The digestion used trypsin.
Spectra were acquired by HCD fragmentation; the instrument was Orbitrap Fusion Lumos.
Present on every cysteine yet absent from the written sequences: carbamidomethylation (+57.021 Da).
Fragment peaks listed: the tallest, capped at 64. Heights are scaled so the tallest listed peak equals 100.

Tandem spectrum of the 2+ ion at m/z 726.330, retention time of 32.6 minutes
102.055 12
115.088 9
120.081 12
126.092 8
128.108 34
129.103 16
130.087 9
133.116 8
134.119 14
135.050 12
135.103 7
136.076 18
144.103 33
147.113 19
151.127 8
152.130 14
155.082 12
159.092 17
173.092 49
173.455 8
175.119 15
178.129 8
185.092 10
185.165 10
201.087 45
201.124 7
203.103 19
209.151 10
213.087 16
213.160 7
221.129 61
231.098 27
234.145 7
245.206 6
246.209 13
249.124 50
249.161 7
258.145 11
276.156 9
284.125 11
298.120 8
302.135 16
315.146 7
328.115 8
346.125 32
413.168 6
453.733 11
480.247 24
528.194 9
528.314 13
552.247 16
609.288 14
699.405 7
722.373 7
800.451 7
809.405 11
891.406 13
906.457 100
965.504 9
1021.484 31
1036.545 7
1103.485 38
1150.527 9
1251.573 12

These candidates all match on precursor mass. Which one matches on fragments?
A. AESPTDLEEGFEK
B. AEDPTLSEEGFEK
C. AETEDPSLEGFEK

C, i.e. AETEDPSLEGFEK.

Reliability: 99%
Fragment ions:
102.06 E immonium
120.08 F immonium
129.10 y(1)-H2O
130.09 y(1)-NH3
147.11 y(1)
173.09 a(2)
201.09 b(2)
258.15 y(2)-H2O
276.16 y(2)
284.13 b(3)-H2O
302.14 b(3)
328.12 internal TED-H2O
346.13 internal TED
413.17 b(4)-H2O
453.73 y(8)++
480.25 y(4)
528.19 b(5)-H2O
609.29 y(5)
722.37 y(6)
809.41 y(7)
906.46 y(8)
1021.48 y(9)
1150.53 y(10)
1251.57 y(11)